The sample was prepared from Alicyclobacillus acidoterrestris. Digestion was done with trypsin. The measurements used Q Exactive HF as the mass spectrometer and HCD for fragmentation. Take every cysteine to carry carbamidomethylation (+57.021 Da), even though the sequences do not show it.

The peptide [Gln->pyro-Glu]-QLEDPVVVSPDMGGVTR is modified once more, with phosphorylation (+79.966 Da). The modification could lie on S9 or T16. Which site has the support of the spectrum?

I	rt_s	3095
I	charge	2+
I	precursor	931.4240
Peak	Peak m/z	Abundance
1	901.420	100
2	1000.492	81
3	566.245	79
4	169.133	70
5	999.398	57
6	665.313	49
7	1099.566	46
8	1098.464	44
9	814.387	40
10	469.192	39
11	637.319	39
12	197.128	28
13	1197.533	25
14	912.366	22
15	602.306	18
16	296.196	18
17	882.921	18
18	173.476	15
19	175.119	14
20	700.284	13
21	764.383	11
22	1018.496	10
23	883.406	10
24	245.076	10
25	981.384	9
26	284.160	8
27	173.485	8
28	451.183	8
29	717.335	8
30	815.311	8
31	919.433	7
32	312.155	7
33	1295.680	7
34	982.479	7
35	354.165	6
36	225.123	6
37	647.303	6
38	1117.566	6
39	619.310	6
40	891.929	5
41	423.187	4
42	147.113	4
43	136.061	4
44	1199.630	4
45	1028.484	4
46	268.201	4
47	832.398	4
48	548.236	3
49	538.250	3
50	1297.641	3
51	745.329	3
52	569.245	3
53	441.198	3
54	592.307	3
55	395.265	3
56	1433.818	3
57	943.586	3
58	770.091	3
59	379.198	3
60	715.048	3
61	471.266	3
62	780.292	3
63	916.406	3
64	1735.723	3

The observation of y6 at 700.284, y7 at 815.311 and y8 at 912.366 is consistent with T16 and inconsistent with S9. Answer: T16 ([Gln->pyro-Glu]-QLEDPVVVSPDMGGVT[Phospho]R).

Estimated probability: 0.99
Labelled peaks:
| m/z | ion |
|---|---|
| 175.119 | y1 |
| 569.245 | y5 |
| 700.284 | y6 |
| 815.311 | y7 |
| 912.366 | y8 |
| 999.398 | y9 |
| 1098.464 | y10 |
| 1197.533 | y11 |
| 225.123 | b2 |
| 354.165 | b3 |
| 469.192 | b4 |
| 566.245 | b5 |
| 665.313 | b6 |
| 764.383 | b7 |
| 471.266 | y5-98 |
| 602.306 | y6-98 |
| 717.335 | y7-98 |
| 814.387 | y8-98 |
| 901.420 | y9-98 |
| 981.384 | y9-18 |
| 1000.492 | y10-98 |
| 1099.566 | y11-98 |
| 1295.680 | y13-98 |
| 451.183 | b4-18 |
| 548.236 | b5-18 |
| 647.303 | b6-18 |
| 197.128 | a2 |
| 441.198 | a4 |
| 538.250 | a5 |
| 637.319 | a6 |
| 245.076 | internal-ED |
| 284.160 | internal-VSP |
| 296.196 | internal-PVV |
| 312.155 | internal-DPV |
| 395.265 | internal-PVVV |